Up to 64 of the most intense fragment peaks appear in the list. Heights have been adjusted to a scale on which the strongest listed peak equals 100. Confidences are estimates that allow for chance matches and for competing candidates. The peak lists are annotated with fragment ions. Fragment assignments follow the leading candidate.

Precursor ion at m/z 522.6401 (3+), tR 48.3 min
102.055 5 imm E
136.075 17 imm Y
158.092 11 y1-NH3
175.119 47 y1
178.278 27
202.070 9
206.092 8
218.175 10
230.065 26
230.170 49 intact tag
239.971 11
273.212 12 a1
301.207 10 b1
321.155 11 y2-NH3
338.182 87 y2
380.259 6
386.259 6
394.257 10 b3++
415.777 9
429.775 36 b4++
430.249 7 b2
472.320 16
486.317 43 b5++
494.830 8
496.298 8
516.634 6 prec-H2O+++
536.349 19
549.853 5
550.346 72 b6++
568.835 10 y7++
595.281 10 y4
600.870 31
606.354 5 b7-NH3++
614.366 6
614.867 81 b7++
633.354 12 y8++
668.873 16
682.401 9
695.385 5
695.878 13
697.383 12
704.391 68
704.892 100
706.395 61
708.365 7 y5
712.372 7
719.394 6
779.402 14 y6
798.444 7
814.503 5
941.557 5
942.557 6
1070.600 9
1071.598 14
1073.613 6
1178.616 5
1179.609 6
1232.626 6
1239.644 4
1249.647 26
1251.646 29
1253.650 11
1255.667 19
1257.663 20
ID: (tmt)-AEK(tmt)ALQEYR [almost certain, 99%]
Monoisotopic mass: 1564.8979 Da; Matched intensity: 45%; Bonds covered: 8 of 8; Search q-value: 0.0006; Protein match: Clusterin (CLU, P25473); Position in protein: 431-439; Measured neutral mass: 1564.898 Da; Peptide ends: one end was not made by the enzyme; Order not shown by the fragments: none

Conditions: The study's record names Canis lupus familiaris and Angiostrongylus vasorum. The study asks which canine blood proteins are cleaved by excretory/secretory proteins (ESP, containing proteases) of the nematode Angiostrongylus vasorum. Plasma and serum from 5 healthy dogs were incubated with ESP or PBS. N-terminal peptides were enriched by TAILS with TMT10plex labelling, so each run holds all 10 samples of one material, injected in technical triplicate. Sample details: material: serum; health: healthy; tmt channels: Angiostrongylus vasorum ESP-treated and PBS control, 5 dogs each; extract: post-polymer N-terminal peptides (TAILS). Proteolysis: trypsin. Fragmentation was carried out by HCD, with Orbitrap Fusion Lumos as the instrument.